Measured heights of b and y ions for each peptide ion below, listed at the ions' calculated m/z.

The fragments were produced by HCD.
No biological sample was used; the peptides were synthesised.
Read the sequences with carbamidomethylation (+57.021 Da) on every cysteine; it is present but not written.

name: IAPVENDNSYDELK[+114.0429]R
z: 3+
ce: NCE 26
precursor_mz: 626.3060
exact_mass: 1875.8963
mzs: [175.119, 185.128, 265.674, 282.181, 330.195, 387.709, 417.257, 469.241, 512.757, 530.341, 569.778, 659.383, 684.313, 748.834, 774.410, 798.368, 846.895, 882.413, 937.474, 940.437, 1024.506, 1138.549, 1253.576, 1367.619, 1496.661]
intensities: [118, 301, 21, 21, 11, 75, 161, 86, 43, 183, 21, 215, 43, 150, 526, 86, 999, 118, 129, 11, 64, 43, 21, 32, 21]
ann: ["y1", "b2", "y3^2", "b3", "y4^2", "y5^2", "y2", "y6^2", "y7^2", "y3", "y8^2", "y4", "y10^2", "y11^2", "y5", "y12^2", "y13^2", "y14^2", "y6", "b9", "y7", "y8", "y9", "y10", "y11"]

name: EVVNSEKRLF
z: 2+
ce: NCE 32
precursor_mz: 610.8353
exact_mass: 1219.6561
mzs: [166.086, 229.118, 279.170, 328.187, 390.224, 435.271, 447.246, 496.780, 528.296, 546.314, 563.366, 692.409, 779.441, 893.484, 992.552]
intensities: [240, 490, 30, 50, 90, 110, 310, 639, 70, 130, 240, 180, 460, 999, 719]
ann: ["y1", "b2", "y2", "b3", "y6^2", "y3", "y7^2", "y8^2", "b9^2", "y9^2", "y4", "y5", "y6", "y7", "y8"]

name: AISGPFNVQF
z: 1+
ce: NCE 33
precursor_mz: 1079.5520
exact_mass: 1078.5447
mzs: [185.128, 294.145, 329.182, 507.256, 573.303, 654.325, 687.346, 751.377, 786.414, 808.399, 895.431]
intensities: [195, 459, 126, 138, 448, 92, 678, 723, 999, 299, 172]
ann: ["b2", "y2", "b4", "y4", "b6", "y5", "b7", "y6", "b8", "y7", "y8"]